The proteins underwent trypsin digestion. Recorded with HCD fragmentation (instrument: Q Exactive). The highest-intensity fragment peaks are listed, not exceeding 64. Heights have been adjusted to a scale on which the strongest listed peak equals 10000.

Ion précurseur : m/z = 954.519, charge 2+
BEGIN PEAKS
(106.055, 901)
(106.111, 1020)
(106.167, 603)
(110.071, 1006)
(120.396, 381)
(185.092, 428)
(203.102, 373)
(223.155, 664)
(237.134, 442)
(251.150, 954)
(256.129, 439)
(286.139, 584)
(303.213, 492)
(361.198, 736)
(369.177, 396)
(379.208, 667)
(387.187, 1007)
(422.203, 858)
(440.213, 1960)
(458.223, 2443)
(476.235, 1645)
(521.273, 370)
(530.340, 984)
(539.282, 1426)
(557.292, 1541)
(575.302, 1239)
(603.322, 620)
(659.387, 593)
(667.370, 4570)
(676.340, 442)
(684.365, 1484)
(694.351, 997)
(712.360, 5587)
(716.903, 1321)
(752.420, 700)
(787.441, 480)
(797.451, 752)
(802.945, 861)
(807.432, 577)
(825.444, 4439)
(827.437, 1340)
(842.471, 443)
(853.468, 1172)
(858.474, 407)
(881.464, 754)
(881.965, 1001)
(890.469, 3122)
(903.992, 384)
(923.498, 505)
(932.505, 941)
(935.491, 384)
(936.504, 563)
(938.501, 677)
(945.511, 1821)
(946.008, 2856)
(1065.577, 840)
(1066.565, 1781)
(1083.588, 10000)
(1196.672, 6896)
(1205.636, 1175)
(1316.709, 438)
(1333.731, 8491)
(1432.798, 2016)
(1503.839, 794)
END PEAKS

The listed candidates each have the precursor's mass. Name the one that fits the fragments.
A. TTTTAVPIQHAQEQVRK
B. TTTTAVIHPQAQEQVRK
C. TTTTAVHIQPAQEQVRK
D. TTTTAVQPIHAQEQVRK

C; TTTTAVHIQPAQEQVRK.

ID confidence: 0.99
Identified fragments:
1083.588	y9
1333.731	y11
1196.672	y10
712.360	b7
667.370	y11^2
825.444	b8
946.008	precursor-NH3^2
458.223	b5-H2O
1432.798	y12
945.511	precursor-H2O^2
1066.565	y9-NH3
476.235	b5
557.292	b6-H2O
684.365	a7
716.903	y12^2
575.302	b6
853.468	y15^2
387.187	b4-H2O
110.071	imm(H)
881.965	b16^2+i
694.351	b7-H2O
530.340	y4
251.150	internal HI
802.945	y14^2
1065.577	y9-H2O
1503.839	y13
881.464	b16^2
797.451	a8
752.420	y13^2
938.501	y8-NH3
379.208	internal HIQ
223.155	internal HI-CO
659.387	y5
286.139	b3-H2O
807.432	b8-H2O
303.213	y2
787.441	y6
237.134	internal VH
1316.709	y11-NH3
185.092	b2-H2O
858.474	y7
903.992	y16^2
935.491	b9-H2O
203.102	b2